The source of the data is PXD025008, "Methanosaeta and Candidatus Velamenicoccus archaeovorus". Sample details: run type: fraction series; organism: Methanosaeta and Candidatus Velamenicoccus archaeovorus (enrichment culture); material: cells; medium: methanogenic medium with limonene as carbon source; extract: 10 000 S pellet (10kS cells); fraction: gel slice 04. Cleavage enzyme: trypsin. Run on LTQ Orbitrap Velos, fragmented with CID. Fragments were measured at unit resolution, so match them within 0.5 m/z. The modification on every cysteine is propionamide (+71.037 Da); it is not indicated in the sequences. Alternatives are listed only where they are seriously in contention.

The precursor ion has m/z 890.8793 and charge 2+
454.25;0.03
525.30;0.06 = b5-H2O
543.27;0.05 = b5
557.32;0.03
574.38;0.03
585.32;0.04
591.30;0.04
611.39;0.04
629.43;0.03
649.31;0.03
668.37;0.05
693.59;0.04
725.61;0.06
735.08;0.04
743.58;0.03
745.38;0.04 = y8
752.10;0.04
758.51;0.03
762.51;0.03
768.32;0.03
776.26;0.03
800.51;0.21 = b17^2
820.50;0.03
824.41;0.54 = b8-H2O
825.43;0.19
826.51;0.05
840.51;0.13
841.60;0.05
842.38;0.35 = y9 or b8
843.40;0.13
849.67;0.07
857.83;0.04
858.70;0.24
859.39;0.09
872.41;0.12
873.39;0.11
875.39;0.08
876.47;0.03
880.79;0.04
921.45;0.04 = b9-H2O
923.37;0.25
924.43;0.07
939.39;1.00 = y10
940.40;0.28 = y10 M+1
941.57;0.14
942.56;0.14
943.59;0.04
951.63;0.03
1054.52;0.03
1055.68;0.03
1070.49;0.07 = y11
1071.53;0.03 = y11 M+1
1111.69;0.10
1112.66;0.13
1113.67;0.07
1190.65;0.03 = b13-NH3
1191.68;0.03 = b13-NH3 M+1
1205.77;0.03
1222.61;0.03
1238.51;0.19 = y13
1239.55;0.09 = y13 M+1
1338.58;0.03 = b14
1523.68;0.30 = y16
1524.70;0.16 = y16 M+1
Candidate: EKPGMPAMPPGGGMGGM[+15.9949]Y
Certainty: toss-up
Next best: EKPGMPAMPPGGGM[+15.9949]GGMY [long shot]; EKPGMPAM[+15.9949]PPGGGMGGMY [long shot]
The peaks do not settle the modification site.
Observed mass: 1779.744 Da